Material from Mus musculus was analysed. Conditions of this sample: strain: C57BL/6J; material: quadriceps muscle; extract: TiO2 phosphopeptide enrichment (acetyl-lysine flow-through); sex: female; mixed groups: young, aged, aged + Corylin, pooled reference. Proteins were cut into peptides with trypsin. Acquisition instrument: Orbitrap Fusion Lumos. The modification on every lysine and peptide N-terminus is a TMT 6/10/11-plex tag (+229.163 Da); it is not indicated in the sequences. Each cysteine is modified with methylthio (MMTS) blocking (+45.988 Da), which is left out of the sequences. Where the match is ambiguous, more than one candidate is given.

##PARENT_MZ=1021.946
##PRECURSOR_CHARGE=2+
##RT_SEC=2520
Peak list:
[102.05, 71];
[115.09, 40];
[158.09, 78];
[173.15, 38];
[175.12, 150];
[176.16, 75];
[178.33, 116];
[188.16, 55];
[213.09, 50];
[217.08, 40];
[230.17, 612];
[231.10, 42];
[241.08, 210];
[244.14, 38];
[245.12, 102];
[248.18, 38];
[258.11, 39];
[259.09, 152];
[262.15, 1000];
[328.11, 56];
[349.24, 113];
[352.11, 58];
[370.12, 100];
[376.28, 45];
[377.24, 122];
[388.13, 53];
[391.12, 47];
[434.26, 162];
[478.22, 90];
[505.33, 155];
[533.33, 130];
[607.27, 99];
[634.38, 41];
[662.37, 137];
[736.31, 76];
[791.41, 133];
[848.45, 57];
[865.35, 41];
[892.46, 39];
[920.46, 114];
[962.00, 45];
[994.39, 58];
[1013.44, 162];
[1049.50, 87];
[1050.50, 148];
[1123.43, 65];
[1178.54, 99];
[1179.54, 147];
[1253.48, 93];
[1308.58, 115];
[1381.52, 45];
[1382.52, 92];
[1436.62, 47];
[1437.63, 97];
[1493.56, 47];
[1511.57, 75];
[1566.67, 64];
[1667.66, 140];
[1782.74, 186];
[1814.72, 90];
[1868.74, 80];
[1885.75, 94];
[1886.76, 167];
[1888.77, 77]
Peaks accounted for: 102.05 [Imm-E], 158.09 [y1-NH3+], 175.12 [y1+], 213.09 [int ET-H2O], 217.08 [int TD], 230.17 [cleaved tag], 231.10 [int ET], 241.08 [int EE-H2O], 244.14 [y2-H2O+], 245.12 [y2-NH3+], 259.09 [int EE], 262.15 [y2+], 349.24 [a1+], 370.12 [int EEE-H2O], 377.24 [b1+], 388.13 [int EEE], 434.26 [b2+], 478.22 [y4+], 505.33 [a3+], 533.33 [b3+], 607.27 [y5+], 634.38 [a4+], 662.37 [b4+], 736.31 [y6+], 791.41 [b5+], 865.35 [y7+], 892.46 [a6+], 920.46 [b6+], 994.39 [y8+], 1013.44 [precursor-NH3++], 1049.50 [b7+], 1123.43 [y9+], 1178.54 [b8+], 1381.52 [y11+], 1436.62 [b10+]
Candidates:
  FGVEEEEEEEETDSR - 99%
Molecular formula: C81[13C]4H128N19[15N]O38 | Monoisotopic mass: 2041.8803 Da | Order not fixed by the main ion series: T12-D13